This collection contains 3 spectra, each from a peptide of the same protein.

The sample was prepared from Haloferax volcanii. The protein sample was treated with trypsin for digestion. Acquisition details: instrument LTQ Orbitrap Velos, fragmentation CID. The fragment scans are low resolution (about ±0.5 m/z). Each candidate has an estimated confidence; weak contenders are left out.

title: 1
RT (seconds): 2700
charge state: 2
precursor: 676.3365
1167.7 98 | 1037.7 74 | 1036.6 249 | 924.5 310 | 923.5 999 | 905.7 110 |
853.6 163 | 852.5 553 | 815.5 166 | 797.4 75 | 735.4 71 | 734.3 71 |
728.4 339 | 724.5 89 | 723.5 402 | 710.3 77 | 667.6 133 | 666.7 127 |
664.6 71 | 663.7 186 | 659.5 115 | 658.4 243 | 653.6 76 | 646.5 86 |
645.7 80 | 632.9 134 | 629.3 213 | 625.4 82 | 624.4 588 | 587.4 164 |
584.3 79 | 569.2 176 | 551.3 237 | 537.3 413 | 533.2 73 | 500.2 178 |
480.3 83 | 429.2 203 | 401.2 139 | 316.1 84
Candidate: SPMIAEVSGYAAR
Certainty: near certain
Other candidates: none
Matched peaks: 316.1 = b3+, 401.2 = a4+, 429.2 = b4+, 480.3 = y4+, 500.2 = b5+, 537.3 = y5+, 584.3 = y11++, 624.4 = y6+, 625.4 = y6+ 13C, 629.3 = b6+, 632.9 = y12++, 667.6 = p-H2O++, 710.3 = b7-H2O+, 723.5 = y7+, 724.5 = y7+ 13C, 728.4 = b7+, 797.4 = b8-H2O+, 815.5 = b8+, 852.5 = y8+, 853.6 = y8+ 13C, 923.5 = y9+, 924.5 = y9+ 13C, 1036.6 = y10+, 1037.7 = y10+ 13C, 1167.7 = y11+

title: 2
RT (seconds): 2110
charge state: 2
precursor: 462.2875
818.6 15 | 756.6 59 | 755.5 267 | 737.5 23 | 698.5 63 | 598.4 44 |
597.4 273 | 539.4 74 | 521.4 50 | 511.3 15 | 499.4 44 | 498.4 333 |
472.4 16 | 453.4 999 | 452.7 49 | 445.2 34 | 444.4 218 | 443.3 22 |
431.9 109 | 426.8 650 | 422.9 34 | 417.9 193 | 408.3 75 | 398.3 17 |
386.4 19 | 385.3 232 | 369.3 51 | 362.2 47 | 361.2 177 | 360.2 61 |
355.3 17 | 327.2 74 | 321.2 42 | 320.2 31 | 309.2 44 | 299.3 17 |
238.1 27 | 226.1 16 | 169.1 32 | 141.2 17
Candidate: APGTVIPLR
Certainty: near certain
Other candidates: none
Matched peaks: 141.2 = a2+, 169.1 = b2+, 226.1 = b3+, 309.2 = b4-H2O+, 327.2 = b4+, 385.3 = y3+, 386.4 = y3+ 13C, 408.3 = b5-H2O+, 417.9 = y8-H2O++, 426.8 = y8++, 453.4 = p-H2O++, 498.4 = y4+, 499.4 = y4+ 13C, 521.4 = b6-H2O+, 539.4 = b6+, 597.4 = y5+, 598.4 = y5+ 13C, 698.5 = y6+, 737.5 = y7-H2O+, 755.5 = y7+, 756.6 = y7+ 13C

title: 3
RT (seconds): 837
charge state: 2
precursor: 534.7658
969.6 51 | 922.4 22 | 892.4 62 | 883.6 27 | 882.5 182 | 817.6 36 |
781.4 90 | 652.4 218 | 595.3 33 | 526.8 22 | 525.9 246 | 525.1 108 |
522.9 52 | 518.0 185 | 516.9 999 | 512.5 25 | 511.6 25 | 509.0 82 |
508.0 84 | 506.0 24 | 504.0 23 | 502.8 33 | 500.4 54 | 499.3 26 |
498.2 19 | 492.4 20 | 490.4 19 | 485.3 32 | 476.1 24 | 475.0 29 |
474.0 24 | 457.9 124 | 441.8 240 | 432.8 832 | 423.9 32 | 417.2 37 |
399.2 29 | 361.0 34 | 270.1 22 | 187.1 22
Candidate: VSTEGSM(ox)TIK
Certainty: near certain
Other candidates: none
Matched peaks: 187.1 = b2+, 270.1 = b3-H2O+, 399.2 = b4-H2O+, 417.2 = b4+, 432.8 = y8-H2O++, 441.8 = y8++, 485.3 = y9++, 490.4 = y4-H2O+, 525.9 = p-H2O++, 595.3 = y5+, 652.4 = y6+, 781.4 = y7+, 882.5 = y8+, 883.6 = y8+ 13C, 922.4 = b9+, 969.6 = y9+

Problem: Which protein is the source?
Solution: Hexuronic acid methyltransferase AglP (aglP, D4GYG5).

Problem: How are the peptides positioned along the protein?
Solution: SPMIAEVSGYAAR (23-35), APGTVIPLR (110-118), VSTEGSMTIK (143-152).

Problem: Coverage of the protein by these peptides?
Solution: They cover 13% of the protein, 32 of its 239 residues.